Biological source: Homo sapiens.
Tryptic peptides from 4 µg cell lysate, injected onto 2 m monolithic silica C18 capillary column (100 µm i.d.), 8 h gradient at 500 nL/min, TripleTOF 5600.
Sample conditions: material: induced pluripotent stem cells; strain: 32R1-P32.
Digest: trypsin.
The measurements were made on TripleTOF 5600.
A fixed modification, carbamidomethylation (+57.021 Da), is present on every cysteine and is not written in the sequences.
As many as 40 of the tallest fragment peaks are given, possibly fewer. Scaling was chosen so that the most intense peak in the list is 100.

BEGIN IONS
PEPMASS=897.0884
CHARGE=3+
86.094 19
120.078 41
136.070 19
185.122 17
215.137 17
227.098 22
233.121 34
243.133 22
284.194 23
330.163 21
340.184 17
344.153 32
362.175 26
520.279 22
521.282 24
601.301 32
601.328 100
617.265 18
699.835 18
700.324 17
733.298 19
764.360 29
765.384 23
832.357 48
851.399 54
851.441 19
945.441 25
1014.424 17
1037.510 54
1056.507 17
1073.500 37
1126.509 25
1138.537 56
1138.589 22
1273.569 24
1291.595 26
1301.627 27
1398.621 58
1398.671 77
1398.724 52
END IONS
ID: AIVEDCSGIQFAPYTWSYPEIDK [very likely]
Molecular formula: C123H177N27O39S; Theoretical neutral mass: 2688.2418 Da; Mass error: +0.6 ppm; Explained intensity: 51%; Backbone bonds with an ion: 10 of 22; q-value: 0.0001; Source protein: Tubulin-specific chaperone C (TBCC, Q15814); Residues: 279-301; Organism: Homo sapiens; Order taken from the database: A1-V3, E4-G8, F11-A12, S17-Y18, P19-K23
Identified fragments:
mz,ion
86.094,imm(L/I)
243.133,internal EI
284.194,b3
362.175,internal PYT
601.328,y5
699.835,y11++
832.357,b8
851.399,y7
945.441,b9
1037.510,y8
1073.500,b10
1138.537,y9
1273.569,b12-H2O
1291.595,b12
1301.627,y10
1398.671,y11